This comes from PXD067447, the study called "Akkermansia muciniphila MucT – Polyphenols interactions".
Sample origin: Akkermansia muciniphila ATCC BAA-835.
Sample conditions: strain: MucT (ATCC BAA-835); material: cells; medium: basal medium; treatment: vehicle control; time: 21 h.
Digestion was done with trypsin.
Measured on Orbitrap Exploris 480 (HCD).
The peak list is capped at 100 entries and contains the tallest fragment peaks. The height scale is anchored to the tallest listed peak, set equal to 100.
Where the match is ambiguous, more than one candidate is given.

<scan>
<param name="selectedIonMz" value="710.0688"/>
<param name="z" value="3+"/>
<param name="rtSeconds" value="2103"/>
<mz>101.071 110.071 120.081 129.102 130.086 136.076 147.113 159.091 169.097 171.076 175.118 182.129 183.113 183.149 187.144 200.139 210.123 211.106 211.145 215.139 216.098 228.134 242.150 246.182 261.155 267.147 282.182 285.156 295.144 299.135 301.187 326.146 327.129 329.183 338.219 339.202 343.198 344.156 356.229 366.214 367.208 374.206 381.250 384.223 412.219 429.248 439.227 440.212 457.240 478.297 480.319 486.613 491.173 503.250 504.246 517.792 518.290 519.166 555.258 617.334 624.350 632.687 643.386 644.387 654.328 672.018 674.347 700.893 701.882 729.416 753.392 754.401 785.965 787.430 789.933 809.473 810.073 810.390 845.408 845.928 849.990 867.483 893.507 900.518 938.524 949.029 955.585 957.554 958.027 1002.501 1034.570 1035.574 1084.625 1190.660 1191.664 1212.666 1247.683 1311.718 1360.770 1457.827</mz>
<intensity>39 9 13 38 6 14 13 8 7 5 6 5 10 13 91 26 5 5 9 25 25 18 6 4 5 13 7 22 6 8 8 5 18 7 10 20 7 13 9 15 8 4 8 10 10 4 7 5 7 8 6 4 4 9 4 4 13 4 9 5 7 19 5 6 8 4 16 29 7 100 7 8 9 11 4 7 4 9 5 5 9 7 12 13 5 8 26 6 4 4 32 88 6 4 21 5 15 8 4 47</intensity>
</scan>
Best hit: TLQSGAIPIYEPKLEELVK
Confidence: 99%
Chemical formula: C98H162N22O30
Calculated mass: 2127.1827 Da
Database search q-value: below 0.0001
Protein match: UDP-glucose 6-dehydrogenase (Amuc_1435, B2UKY4)
Species: Akkermansia muciniphila
Precursor neutral mass: 2127.185 Da
Residues the ladder does not order: T1-L2, G5-A6, P12-L17
Annotation:
y1	147.113
y2	246.182
y8	955.585
y8++	478.297
y9	1084.625
y10	1247.683
y10++	624.350
y11	1360.770
y12	1457.827
y12++	729.416
y13++	785.965
y15++	849.990
y16++	893.507
b2	215.139
b3	343.198
y1-H2O	129.102
y1-NH3	130.086
y17-NH3++	949.029
b4-H2O	412.219
a2	187.144
int. SGA	216.098
int. GAI	242.150
int. AIP	282.182
int. LQS	329.183
int. GAIP	339.202
int. QSGA	344.156
int. PIY	374.206
int. PIYE	503.250
immonium Q	101.071
immonium Y	136.076
Probable co-eluting peptide: QVGVPAIVVYMNK, 2+, precursor 709.40. Ions: b2 228.134, y2 261.155, b3 285.156, b4 384.223, y4 555.258, y5 654.328, y6 753.392, y9 1034.570, y11 1190.660